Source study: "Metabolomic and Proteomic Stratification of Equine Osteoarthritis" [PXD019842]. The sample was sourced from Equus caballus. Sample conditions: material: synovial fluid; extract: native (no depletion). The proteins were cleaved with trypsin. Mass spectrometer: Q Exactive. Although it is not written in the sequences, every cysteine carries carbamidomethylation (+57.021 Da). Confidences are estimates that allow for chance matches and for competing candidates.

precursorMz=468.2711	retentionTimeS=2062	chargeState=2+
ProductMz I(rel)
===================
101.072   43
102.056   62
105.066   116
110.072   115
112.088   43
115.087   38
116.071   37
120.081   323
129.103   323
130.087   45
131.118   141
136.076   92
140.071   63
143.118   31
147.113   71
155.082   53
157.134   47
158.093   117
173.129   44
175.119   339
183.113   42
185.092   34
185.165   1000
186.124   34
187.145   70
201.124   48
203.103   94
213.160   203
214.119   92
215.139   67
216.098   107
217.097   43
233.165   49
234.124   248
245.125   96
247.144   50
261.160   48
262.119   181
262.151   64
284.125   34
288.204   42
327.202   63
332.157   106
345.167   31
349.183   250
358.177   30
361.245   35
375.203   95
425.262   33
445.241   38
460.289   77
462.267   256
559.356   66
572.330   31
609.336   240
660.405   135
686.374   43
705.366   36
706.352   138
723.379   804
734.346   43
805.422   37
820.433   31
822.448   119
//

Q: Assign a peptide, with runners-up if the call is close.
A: LVNFLSSR
Match confidence: 0.99

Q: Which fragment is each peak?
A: 112.088: R-NH3 immonium; 120.081: F immonium; 158.093: y1-NH3; 173.129: int LS-CO; 175.119: y1; 183.113: int LS-H2O; 185.165: a2; 186.124: int VN-CO; 201.124: int LS; 213.160: b2; 214.119: int VN; 233.165: int FL-CO; 234.124: int NF-CO; 245.125: y2-NH3; 261.160: int FL; 262.119: int NF; 262.151: y2; 327.202: b3; 332.157: y3-NH3; 349.183: y3; 375.203: int NFL; 445.241: y4-NH3; 462.267: y4; 609.336: y5; 705.366: y6-H2O; 706.352: y6-NH3; 723.379: y6; 805.422: y7-NH3; 822.448: y7
Likely interfering peptide: LCTVATLR/2 at m/z 467.26, with 288.204: y2; 460.289: y4; 559.356: y5; 660.405: y6; 820.433: y7